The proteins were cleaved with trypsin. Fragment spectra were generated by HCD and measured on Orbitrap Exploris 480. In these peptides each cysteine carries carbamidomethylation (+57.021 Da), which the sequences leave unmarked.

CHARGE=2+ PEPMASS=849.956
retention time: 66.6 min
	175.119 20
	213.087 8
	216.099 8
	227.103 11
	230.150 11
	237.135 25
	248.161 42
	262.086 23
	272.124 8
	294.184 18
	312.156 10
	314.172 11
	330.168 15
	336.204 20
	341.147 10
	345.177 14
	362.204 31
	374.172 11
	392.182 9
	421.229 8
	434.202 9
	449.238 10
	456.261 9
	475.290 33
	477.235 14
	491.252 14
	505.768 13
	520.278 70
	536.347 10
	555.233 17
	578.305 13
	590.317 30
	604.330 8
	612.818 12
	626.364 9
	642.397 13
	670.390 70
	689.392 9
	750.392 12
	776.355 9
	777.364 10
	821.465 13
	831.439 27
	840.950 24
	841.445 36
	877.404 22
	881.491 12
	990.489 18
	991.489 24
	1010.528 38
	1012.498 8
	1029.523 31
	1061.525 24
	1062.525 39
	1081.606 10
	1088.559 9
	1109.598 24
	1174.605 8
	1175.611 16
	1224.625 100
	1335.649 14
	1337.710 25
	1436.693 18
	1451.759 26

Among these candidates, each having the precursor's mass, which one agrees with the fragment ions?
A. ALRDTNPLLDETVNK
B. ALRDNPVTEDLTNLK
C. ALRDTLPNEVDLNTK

C = ALRDTLPNEVDLNTK.

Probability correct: 99%
Peak identities:
  1224.63 b11
  670.39 b6
  248.16 y2
  1010.53 b9
  841.45 parent-NH3 2+
  475.29 y4
  1029.52 y9
  362.20 y3
  590.32 y5
  1451.76 b13
  1337.71 b12
  840.95 parent-H2O 2+
  1109.60 b10
  330.17 int DTL
  345.18 y3-NH3
  642.40 a6
  505.77 b9 2+
  881.49 b8
  612.82 b11 2+
  230.15 y2-H2O
  312.16 int DTL-H2O
  341.15 int PNE
  1081.61 a10
  456.26 b4
  216.10 int NT
  1012.50 y9-NH3